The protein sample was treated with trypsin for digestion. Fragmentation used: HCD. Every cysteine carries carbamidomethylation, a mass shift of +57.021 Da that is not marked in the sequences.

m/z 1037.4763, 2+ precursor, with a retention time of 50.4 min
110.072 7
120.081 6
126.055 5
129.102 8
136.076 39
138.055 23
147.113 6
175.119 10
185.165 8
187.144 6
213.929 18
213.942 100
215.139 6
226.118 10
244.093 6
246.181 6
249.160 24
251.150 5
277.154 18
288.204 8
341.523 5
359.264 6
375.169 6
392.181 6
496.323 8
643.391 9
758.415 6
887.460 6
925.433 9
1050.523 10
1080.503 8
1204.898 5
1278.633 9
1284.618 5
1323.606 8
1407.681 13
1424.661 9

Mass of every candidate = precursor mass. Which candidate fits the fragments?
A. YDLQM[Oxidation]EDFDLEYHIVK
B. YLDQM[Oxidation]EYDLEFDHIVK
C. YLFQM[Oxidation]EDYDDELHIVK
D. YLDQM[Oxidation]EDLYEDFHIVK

D, YLDQM[Oxidation]EDLYEDFHIVK. Matched b and y fragment ions: 7 for A, 10 for B, 5 for C and 12 for D.

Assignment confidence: 99%
Fragment annotation: imm. H = 110.072, imm. F = 120.081, y1-18 = 129.102, imm. Y = 136.076, y1 = 147.113, internal DQ = 244.093, y2 = 246.181, a2 = 249.160, internal HI = 251.150, b2 = 277.154, y3 = 359.264, b3 = 392.181, y4 = 496.323, y5 = 643.391, y6 = 758.415, y7 = 887.460, y8 = 1050.523, y10 = 1278.633, y11 = 1407.681